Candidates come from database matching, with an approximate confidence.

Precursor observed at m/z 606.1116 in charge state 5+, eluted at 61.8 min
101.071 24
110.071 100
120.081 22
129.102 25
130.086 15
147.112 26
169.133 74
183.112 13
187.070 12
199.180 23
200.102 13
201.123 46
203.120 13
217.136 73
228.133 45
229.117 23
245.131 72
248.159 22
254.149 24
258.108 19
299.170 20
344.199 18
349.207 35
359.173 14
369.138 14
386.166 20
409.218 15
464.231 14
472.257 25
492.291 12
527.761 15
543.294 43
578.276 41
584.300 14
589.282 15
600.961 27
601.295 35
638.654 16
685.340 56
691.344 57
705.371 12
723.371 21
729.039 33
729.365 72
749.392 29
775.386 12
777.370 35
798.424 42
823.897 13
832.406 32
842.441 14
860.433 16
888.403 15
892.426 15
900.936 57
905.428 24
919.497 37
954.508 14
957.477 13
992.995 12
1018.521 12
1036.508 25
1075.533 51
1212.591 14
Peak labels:
mz,ion
147.11,y1 +K
248.16,y2 +T
349.21,y3 +T
464.23,y4 +D
578.28,y5 +N
777.37,y7 +AQ
905.43,y8 +Q
1018.52,y9 +I
1075.53,y10 +G
1212.59,y11 +H
775.39,y14²⁺ +SLH
832.41,y15²⁺ +N
900.94,y16²⁺ +H
600.96,y16³⁺
957.48,y17²⁺ +I
638.65,y17³⁺
993.00,y18²⁺ +A
1036.51,y19²⁺ +S
691.34,y19³⁺
729.04,y20³⁺ +L
245.13,b2 +LM
344.20,b3 +V
472.26,b4 +Q
543.29,b5 +A
842.44,b8 +ADL
129.10,y1-H2O
130.09,y1-NH3
888.40,y8-NH3
823.90,y15-NH3²⁺
892.43,y16-NH3²⁺
217.14,a2
183.11,int LS-H2O
187.07,int AD
200.10,int QA
201.12,int LS
228.13,int VQ
229.12,int DL
258.11,int AAD
299.17,int VQA
359.17,int MVQ
386.17,int QAAD
409.22,int SAIH
101.07,imm. Q
110.07,imm. H
601.30,y16³⁺ isotope
Ranked matches:
- LMVQAADLLSAIHNSLHHGIQAQNDTTK (near certain)
Modified residues: none; Molecular formula: C129H212N40O42S; Calculated monoisotopic mass: 3025.5404 Da; Precursor mass error: -6.2 ppm; Cleavages seen: 21 of 27; From protein: N-alpha-acetyltransferase 35, NatC auxiliary subunit (NAA35, Q5VZE5); Residues: 264-291; Residues the ladder does not order: L1-M2, A6-L8, S15-H17, A22-Q23

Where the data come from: Source organism: Homo sapiens. Sample details: strain: HEK293; material: cells; extract: total proteome; method: SILAC labelling; fraction: 13. Protein digestion was performed with trypsin. Spectra were acquired by HCD fragmentation.